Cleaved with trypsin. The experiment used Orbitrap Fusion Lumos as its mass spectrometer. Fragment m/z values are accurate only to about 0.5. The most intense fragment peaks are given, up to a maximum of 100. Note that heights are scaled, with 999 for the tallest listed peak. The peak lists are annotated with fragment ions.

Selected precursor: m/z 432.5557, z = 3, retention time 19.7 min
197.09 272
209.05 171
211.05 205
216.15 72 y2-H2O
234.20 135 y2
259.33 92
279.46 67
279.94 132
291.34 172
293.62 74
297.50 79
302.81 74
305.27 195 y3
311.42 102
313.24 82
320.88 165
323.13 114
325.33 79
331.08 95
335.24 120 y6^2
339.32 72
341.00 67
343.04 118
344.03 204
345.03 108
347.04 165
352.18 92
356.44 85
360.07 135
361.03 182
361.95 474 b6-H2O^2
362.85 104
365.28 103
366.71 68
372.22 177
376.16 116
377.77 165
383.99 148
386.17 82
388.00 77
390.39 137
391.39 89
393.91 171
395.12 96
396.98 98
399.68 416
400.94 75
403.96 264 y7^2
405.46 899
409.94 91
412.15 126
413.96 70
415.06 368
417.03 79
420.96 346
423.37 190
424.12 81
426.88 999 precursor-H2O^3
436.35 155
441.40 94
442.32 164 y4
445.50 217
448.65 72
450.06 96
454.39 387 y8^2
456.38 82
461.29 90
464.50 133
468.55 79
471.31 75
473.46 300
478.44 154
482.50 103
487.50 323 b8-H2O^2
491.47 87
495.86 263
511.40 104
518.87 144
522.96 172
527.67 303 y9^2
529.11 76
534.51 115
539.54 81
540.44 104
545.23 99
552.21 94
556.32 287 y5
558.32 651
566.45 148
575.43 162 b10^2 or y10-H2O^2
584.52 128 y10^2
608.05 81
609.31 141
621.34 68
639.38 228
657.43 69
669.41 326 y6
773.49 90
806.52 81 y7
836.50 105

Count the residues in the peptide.
The peptide is 11 residues long.

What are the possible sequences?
{"QLM(+15.99)THINHASK": "99%"}

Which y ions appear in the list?
y2, y3, y4, y5, y6, y7, y8, y9 and y10.